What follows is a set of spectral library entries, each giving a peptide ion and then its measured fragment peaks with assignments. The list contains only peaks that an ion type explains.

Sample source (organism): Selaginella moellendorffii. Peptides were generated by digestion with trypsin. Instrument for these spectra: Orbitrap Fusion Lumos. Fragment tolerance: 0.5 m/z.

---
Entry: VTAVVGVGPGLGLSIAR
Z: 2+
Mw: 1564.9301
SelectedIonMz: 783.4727
mz_array: [371.36, 428.43, 446.41, 470.47, 509.46, 527.49, 528.47, 608.62, 616.62, 617.57, 626.59, 627.60, 655.61, 665.62, 666.64, 683.64, 684.63, 729.66, 774.58, 883.79, 884.77, 940.83, 941.79, 950.80, 1039.87, 1040.85, 1096.91, 1097.88, 1120.93, 1121.93, 1195.99, 1196.98]
intensity_array: [83, 50, 58, 91, 68, 169, 69, 102, 156, 70, 311, 118, 60, 90, 50, 283, 121, 46, 210, 638, 366, 1000, 708, 98, 156, 117, 550, 416, 61, 49, 180, 168]
annotation: ["b4", "y4-H2O", "y4", "b5", "b6-H2O", "b6", "b6 iso1", "b7-H2O", "y6", "y6 iso1", "b7", "b7 iso1", "a8", "b8-H2O", "b8-H2O iso1", "b8", "b8 iso1", "y7", "prec-H2O^2+", "y9", "y9 iso1", "y10", "y10 iso1", "b11", "y11", "y11 iso1", "y12", "y12 iso1", "b13", "b13 iso1", "y13", "y13 iso1"]
Chance of being right: 99%

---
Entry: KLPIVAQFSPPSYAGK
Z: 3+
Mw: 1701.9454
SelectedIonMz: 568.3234
mz_array: [360.40, 403.95, 449.58, 477.55, 493.07, 541.44, 551.57, 622.52, 623.61, 719.59, 720.55, 722.71, 750.74, 779.27, 806.61, 807.66, 897.75, 953.68, 954.69, 984.80, 985.87]
intensity_array: [393, 166, 345, 139, 1000, 149, 248, 259, 109, 935, 382, 311, 276, 120, 410, 201, 123, 174, 107, 143, 89]
annotation: ["y7^2+", "y8^2+", "b8^2+", "y9^2+", "b9^2+", "y10^2+ or b10^2+", "b5", "y6", "y6 iso1", "y7", "y7 iso1", "a7 or y14-H2O^2+", "b7 or b14^2+", "b15^2+ or y15-H2O^2+", "y8", "y8 iso1", "b8", "y9", "y9 iso1", "b9", "b9 iso1"]
Chance of being right: 99%

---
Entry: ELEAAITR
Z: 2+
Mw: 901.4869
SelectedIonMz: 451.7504
mz_array: [175.15, 215.23, 225.21, 243.17, 276.27, 354.29, 355.24, 389.37, 390.40, 425.30, 426.27, 442.69, 460.38, 461.40, 496.40, 497.37, 531.50, 609.47, 610.46, 660.49, 710.51, 711.58, 755.60, 773.68, 774.73]
intensity_array: [47, 34, 52, 36, 524, 113, 38, 575, 119, 318, 119, 1000, 317, 81, 631, 184, 248, 699, 322, 200, 121, 36, 43, 95, 47]
annotation: ["y1", "a2", "b2-H2O", "b2", "y2", "b3-H2O", "b3-H2O iso1", "y3", "y3 iso1", "b4-H2O", "b4-H2O iso1", "prec-H2O^2+", "y4", "y4 iso1", "b5-H2O", "b5-H2O iso1", "y5", "b6-H2O", "b6-H2O iso1", "y6", "b7-H2O", "b7-H2O iso1", "y7-H2O", "y7", "y7 iso1"]
Chance of being right: 99%